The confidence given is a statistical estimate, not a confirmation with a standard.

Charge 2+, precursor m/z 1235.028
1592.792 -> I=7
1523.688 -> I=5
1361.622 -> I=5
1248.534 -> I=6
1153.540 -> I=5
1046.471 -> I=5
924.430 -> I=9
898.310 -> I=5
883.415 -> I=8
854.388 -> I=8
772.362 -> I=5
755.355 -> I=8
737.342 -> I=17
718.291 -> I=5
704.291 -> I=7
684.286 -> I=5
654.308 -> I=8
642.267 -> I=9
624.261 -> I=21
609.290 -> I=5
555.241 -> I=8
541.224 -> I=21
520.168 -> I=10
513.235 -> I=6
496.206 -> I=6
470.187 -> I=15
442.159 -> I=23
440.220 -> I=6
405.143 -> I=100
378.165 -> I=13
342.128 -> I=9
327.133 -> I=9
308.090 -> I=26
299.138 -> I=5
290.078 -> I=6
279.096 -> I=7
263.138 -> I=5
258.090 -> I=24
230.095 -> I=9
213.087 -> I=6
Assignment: VYDYYLPDEQATIQYSDPC(+57.02)E
Conf.: high, 90%
PTMs: carbamidomethylation on C19
Formula: C110H153N23O40S
Intensity explained: 69%
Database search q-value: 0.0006
Species: Homo sapiens
Annotated peaks: 213.087 (internal-PD); 230.095 (internal-PC(+57.02)-CO); 258.090 (internal-PC(+57.02)); 263.138 (b2); 279.096 (internal-YD); 290.078 (y2-H2O); 299.138 (internal-YY-CO); 308.090 (y2); 327.133 (internal-YY); 342.128 (internal-PDE); 378.165 (b3); 405.143 (y3); 440.220 (internal-YYL); 442.159 (internal-YDY); 470.187 (internal-PDEQ); 513.235 (a4); 520.168 (y4); 541.224 (b4); 555.241 (internal-DYYL); 642.267 (internal-PDEQAT); 704.291 (b5)

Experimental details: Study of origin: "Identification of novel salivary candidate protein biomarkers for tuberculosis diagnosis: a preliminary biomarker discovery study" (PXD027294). organism=Homo sapiens. Proteolytic enzyme: trypsin. The instrument was Q Exactive, and the fragmentation method was HCD.